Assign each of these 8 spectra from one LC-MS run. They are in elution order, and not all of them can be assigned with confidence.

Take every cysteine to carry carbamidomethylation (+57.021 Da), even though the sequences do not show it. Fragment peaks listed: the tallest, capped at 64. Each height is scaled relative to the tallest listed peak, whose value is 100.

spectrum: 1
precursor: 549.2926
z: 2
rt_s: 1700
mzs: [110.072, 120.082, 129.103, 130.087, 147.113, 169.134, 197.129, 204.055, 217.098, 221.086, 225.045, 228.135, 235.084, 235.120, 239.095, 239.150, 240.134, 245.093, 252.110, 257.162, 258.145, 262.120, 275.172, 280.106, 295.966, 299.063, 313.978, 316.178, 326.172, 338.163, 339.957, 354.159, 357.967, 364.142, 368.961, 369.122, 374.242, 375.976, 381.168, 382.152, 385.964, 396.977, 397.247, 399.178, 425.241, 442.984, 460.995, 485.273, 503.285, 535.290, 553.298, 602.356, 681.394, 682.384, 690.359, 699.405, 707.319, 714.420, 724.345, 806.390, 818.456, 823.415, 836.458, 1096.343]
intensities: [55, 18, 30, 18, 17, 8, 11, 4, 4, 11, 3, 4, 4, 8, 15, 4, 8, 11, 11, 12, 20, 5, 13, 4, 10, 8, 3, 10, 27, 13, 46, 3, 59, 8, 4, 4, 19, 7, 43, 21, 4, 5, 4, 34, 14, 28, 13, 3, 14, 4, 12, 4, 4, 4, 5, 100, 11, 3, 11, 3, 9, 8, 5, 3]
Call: FNHPVEVQK
ID confidence: 99%
Alternative assignments: -
Modifications: none; Molecular formula: C50H76N14O14; Mass error: +3.7 ppm; Protein: Kinesin-like protein KIF14 (KIF14, Q15058); Position in protein: 898-906; Neutral mass: 1096.571 Da; Order not fixed by the main ion series: F1-N2
Ion assignments: y1 +K 147.113, y2 +Q 275.172, y3 +V 374.242, y4 +E 503.285, y5 +V 602.356, y6 +P 699.405, y7 +H 836.458, b2 +FN 262.120, b3 +H 399.178, b6 +PVE 724.345, b7 +V 823.415, y1-H2O 129.103, y1-NH3 130.087, y2-H2O 257.162, y2-NH3 258.145, y4-H2O 485.273, y6-H2O 681.394, y6-NH3 682.384, y7-H2O 818.456, b2-NH3 245.093, b3-H2O 381.168, b3-NH3 382.152, b6-NH3 707.319, b6-NH3++ 354.159, b7-NH3 806.390, internal PV-CO 169.134, internal PV 197.129, internal VQ 228.135, internal HP 235.120, internal NH 252.110, internal PVE 326.172, internal PVEV 425.241, internal PVEVQ 553.298, immonium H 110.072, immonium F 120.082

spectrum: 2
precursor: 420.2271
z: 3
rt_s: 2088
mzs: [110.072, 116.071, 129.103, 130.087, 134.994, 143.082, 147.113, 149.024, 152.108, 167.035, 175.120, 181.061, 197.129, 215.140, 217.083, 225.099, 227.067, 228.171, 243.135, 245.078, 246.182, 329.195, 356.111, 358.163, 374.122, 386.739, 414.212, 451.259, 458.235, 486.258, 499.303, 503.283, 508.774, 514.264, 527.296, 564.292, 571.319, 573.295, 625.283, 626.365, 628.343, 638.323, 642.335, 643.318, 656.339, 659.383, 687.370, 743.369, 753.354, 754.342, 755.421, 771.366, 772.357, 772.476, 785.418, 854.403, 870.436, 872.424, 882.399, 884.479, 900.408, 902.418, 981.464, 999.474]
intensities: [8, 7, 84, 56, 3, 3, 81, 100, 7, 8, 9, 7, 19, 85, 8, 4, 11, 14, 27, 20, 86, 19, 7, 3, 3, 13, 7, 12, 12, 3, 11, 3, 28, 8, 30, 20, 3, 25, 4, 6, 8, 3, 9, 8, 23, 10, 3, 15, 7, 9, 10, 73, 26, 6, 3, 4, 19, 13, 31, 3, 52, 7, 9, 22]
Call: LEDELRQEVK
ID confidence: 99%
Alternative assignments: -
Modifications: none; Molecular formula: C53H91N15O20; Mass error: +2.4 ppm; Protein: Kinesin-like protein KIF14 (KIF14, Q15058); Position in protein: 1337-1346; Neutral mass: 1257.659 Da; Order not fixed by the main ion series: Q7-E8
Ion assignments: y1 +K 147.113, y2 +V 246.182, y4 +QE 503.283, y5 +R 659.383, y6 +L 772.476, y6++ 386.739, y7++ +E 451.259, y8++ +D 508.774, y9++ +E 573.295, b2 +LE 243.135, b3 +D 358.163, y1-H2O 129.103, y1-NH3 130.087, y2-H2O 228.171, y4-NH3 486.258, y7-NH3 884.479, y9-H2O++ 564.292, a2 215.140, internal EDE-H2O 356.111, internal EDE 374.122, internal RQE 414.212, internal DELR 514.264, internal ELRQ 527.296

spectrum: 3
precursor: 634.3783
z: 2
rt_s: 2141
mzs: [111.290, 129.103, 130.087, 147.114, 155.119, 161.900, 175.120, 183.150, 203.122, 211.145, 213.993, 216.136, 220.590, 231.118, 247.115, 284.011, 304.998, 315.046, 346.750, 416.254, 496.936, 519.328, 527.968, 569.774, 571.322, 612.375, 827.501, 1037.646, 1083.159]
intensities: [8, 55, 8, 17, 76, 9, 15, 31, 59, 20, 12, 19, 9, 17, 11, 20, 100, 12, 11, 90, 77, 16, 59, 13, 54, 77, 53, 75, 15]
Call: VMPLSKPVPATK
ID confidence: 90%
Alternative assignments: -
Modifications: none; Molecular formula: C58H102N14O15S; Mass error: +4.0 ppm; Protein: Kinesin-like protein KIF1A (KIF1A, Q12756); Position in protein: 1106-1117; Neutral mass: 1266.742 Da; Order not fixed by the main ion series: V1-M2, P3-L4, S5-K6, P7-V8, P9-T11
Ion assignments: y1 +K 147.114, y4 +PAT 416.254, y6 +PV 612.375, y8 +SK 827.501, y10 +PL 1037.646, y10++ 519.328, b2 +VM 231.118, y1-H2O 129.103, y1-NH3 130.087, a2 203.122

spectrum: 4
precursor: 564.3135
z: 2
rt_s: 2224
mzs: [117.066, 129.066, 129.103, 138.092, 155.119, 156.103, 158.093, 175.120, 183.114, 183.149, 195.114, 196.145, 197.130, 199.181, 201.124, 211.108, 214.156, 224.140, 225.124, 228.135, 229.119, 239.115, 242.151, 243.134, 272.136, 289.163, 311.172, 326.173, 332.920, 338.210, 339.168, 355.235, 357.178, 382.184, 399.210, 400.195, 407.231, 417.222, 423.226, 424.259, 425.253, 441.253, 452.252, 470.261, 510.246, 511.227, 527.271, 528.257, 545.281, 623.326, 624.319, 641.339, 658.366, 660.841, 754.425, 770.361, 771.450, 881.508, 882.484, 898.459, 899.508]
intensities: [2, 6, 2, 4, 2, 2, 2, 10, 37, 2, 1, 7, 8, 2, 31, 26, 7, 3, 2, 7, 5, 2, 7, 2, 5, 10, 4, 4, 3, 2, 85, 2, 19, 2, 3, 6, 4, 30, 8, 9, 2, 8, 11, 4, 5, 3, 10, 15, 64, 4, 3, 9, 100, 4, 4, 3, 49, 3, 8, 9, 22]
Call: EVQILQQNR
ID confidence: 99%
Alternative assignments: -
Modifications: none; Molecular formula: C47H82N16O16; Mass error: +2.6 ppm; Protein: Kinesin-like protein KIF14 (KIF14, Q15058); Position in protein: 1064-1072; Neutral mass: 1126.612 Da; Order not fixed by the main ion series: E1-V2
Ion assignments: y1 +R 175.120, y2 +N 289.163, y3 +Q 417.222, y4 +Q 545.281, y5 +L 658.366, y6 +I 771.450, y7 +Q 899.508, b2 +EV 229.119, b3 +Q 357.178, b4 +I 470.261, y1-NH3 158.093, y2-NH3 272.136, y3-H2O 399.210, y3-NH3 400.195, y4-H2O 527.271, y4-NH3 528.257, y5-NH3 641.339, y6-NH3 754.425, y7-NH3 882.484, b2-H2O 211.108, b3-H2O 339.168, b4-H2O 452.252, a2 201.124, internal QI-CO 214.156, internal VQ 228.135, internal QI 242.151, internal QIL 355.235

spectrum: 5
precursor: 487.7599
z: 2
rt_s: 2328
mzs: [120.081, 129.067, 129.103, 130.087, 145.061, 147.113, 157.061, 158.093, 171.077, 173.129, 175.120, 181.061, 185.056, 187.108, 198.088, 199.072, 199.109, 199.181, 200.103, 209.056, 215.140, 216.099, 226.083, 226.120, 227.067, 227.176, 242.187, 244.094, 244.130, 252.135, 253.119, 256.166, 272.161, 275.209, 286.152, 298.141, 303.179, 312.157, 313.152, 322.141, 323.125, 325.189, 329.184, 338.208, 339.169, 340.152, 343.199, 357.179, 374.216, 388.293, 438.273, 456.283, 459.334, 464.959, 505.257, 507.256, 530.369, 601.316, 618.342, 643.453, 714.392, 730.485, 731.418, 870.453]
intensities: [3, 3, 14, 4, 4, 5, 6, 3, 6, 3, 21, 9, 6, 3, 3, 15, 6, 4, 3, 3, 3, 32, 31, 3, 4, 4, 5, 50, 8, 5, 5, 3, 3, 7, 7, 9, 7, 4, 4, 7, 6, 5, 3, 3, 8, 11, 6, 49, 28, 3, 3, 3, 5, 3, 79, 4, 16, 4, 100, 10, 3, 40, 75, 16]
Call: NELLMAQR
ID confidence: 99%
Alternative assignments: -
Modifications: none; Molecular formula: C40H71N13O13S; Mass error: +3.8 ppm; Protein: Kinesin-like protein KIF14 (KIF14, Q15058); Position in protein: 929-936; Neutral mass: 973.505 Da; Order not fixed by the main ion series: N1-E2
Ion assignments: y1 +R 175.120, y2 +Q 303.179, y3 +A 374.216, y4 +M 505.257, y5 +L 618.342, b2 +NE 244.094, b3 +L 357.179, y1-NH3 158.093, y2-NH3 286.152, y5-NH3 601.316, b2-H2O 226.083, b2-NH3 227.067, b3-H2O 339.169, b3-NH3 340.152, a2 216.099, a3 329.184, internal LL-CO 199.181, internal AQ 200.103, internal LL 227.176

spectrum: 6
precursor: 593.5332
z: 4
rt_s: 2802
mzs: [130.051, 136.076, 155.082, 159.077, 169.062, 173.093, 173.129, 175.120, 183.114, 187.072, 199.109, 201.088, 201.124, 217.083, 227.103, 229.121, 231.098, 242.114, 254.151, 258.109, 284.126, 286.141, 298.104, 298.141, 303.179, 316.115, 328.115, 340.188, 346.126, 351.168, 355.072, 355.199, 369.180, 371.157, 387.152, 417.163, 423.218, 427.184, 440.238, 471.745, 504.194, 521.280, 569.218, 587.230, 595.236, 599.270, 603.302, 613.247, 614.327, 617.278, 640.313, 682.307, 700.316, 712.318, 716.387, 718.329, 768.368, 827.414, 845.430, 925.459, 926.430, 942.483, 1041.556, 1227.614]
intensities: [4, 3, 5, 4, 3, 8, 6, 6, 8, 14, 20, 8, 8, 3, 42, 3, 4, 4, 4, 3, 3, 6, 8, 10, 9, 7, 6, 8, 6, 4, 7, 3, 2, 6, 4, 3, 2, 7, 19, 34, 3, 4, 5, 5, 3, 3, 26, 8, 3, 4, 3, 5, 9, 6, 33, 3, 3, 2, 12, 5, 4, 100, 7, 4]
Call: ISATEDTPEAEGEVPELYHQR
ID confidence: 99%
Alternative assignments: -
Modifications: none; Molecular formula: C101H155N27O39; Mass error: +2.6 ppm; Protein: KIF-binding protein (KIFBP, Q96EK5); Position in protein: 286-306; Neutral mass: 2370.104 Da; Order not fixed by the main ion series: I1-S2, A3-D6, P8-E11, G12-E13
Ion assignments: y1 +R 175.120, y2 +Q 303.179, y3 +H 440.238, y4 +Y 603.302, y5 +L 716.387, y6 +E 845.430, y6++ 423.218, y7 +P 942.483, y7++ 471.745, y8 +V 1041.556, y8++ 521.280, y10 +GE 1227.614, b2 +IS 201.124, b6 617.278, b7 +T 718.329, y6-H2O 827.414, y7-NH3 925.459, y16-H2O++ 926.430, b2-H2O 183.114, b3-H2O 254.151, b4-H2O 355.199, b6-H2O 599.270, b7-H2O 700.316, a2 173.129, internal AT-H2O 155.082, internal SA 159.077, internal EG-H2O 169.062, internal AT 173.093, internal EG 187.072, internal TP 199.109, internal EA 201.088, internal DT 217.083, internal PE 227.103, internal EV 229.121, internal TE 231.098, internal AEG 258.109, internal GEV 286.141, internal EGE-H2O 298.104, internal PEA 298.141, internal EGE 316.115, internal TED-H2O 328.115, internal PEL 340.188, internal TED 346.126, internal EAEG 387.152, internal ATED 417.163, internal PEAE 427.184, internal PEAEGE 613.247, internal PELYH 640.313, internal PELYHQ 768.368, immonium Y 136.076

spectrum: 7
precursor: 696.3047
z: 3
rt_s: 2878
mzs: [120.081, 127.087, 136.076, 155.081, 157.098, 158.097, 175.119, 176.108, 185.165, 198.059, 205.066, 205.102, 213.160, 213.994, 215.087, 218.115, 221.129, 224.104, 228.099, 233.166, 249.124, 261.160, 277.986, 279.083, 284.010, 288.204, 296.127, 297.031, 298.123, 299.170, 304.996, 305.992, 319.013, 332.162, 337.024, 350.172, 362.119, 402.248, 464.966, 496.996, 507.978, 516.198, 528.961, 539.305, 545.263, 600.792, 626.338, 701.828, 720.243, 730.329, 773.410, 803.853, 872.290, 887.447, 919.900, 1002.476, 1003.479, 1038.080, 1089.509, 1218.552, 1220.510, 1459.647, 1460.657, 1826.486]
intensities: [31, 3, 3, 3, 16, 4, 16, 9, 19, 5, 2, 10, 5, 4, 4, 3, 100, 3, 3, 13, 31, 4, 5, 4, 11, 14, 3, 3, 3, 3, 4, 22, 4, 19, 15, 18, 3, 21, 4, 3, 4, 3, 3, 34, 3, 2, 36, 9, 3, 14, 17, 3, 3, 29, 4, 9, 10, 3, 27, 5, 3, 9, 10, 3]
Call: TFTMM(ox)GPSESDNFSHNLR
ID confidence: 95%
Alternative assignments: -
Modifications: oxidation on M5; Molecular formula: C87H131N25O31S2; Mass error: +1.8 ppm; Protein: Kinesin-like protein KIF15 (KIF15, Q9NS87); Position in protein: 116-133; Neutral mass: 2085.892 Da; Order not fixed by the main ion series: T1-F2, P7-S8
Ion assignments: y1 +R 175.119, y2 +L 288.204, y3 +N 402.248, y4 +H 539.305, y5 +S 626.338, y6 +F 773.410, y7 +N 887.447, y8 +D 1002.476, y9 +S 1089.509, y9++ 545.263, y10 +E 1218.552, y12++ +PS 701.828, y13 +G 1459.647, y13++ 730.329, y14++ +M(ox) 803.853, y16++ +TM 919.900, b2 +TF 249.124, b3 +T 350.172, b3-H2O 332.162, a2 221.129, internal GP-CO 127.087, internal GP 155.081, internal M(ox)G 205.066, internal MM(ox) 279.083, internal PSESD 516.198, immonium F 120.081, y8 13C 1003.479, y13 13C 1460.657

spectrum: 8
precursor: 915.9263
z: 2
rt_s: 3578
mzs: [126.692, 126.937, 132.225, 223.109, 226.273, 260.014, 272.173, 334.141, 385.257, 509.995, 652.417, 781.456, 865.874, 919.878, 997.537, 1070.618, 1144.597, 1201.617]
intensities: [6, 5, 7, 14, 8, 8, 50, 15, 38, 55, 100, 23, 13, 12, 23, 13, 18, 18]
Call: SYTMM(ox)GFSEEPGIIPR
ID confidence: 60%
Alternative assignments: SYTM(ox)MGFSEEPGIIPR, probability 30%
Localization is not certain.
Protein: Kinesin-like protein KIF14 (KIF14, Q15058); Position in protein: 454-469; Neutral mass: 1829.838 Da
Ion assignments for the first candidate: y2 +PR 272.173, y3 +I 385.257, y6 +PGI 652.417, y7 +E 781.456, y9 +SE 997.537, y10 +F 1144.597, y11 +G 1201.617, b3-H2O 334.141, a2 223.109

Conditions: The sample derives from Homo sapiens. Enzymatic digestion was performed using trypsin. Note that fragmentation was by HCD.